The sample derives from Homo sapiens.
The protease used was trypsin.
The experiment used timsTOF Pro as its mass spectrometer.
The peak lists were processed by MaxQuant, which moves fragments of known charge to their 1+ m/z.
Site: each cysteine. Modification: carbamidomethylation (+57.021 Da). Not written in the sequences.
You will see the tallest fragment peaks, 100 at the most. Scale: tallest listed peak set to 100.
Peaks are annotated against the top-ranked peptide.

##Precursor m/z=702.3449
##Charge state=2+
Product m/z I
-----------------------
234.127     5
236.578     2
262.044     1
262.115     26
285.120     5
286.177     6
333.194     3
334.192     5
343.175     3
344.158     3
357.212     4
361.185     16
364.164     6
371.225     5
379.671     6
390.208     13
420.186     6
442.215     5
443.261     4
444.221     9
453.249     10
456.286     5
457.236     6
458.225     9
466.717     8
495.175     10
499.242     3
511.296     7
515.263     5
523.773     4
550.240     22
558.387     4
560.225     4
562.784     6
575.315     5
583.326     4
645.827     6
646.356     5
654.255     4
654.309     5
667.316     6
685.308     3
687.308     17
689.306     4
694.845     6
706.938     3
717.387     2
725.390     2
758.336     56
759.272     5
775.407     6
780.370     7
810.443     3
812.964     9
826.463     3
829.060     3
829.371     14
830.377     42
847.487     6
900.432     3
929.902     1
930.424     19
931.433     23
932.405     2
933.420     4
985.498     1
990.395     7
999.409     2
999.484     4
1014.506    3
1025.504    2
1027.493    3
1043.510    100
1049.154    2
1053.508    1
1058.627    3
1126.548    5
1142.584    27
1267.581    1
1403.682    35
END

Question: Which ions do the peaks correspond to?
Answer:
* 234.127 = a2
* 262.115 = b2
* 286.177 = internal LTA
* 333.194 = a3
* 343.175 = b3-H2O
* 344.158 = y6++
* 357.212 = internal LTAA
* 361.185 = b3
* 379.671 = y7++
* 390.208 = y4
* 457.236 = b4-NH3
* 550.240 = y5
* 562.784 = y11-H2O++
* 575.315 = b5
* 646.356 = b6
* 687.308 = y6
* 717.387 = b7
* 758.336 = y7
* 829.371 = y8
* 930.424 = y9
* 1025.504 = y10-H2O
* 1043.510 = y10
* 1142.584 = y11
* 1403.682 = precursor

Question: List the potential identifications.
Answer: NFVLTAAHCAGRS (99%)

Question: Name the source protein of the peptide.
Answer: Chymase (CMA1, P23946), residues 59 to 71.

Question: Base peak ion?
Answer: It is y10 at m/z 1043.510: the last 10 residues (LTAAHCAGRS), charge 1+.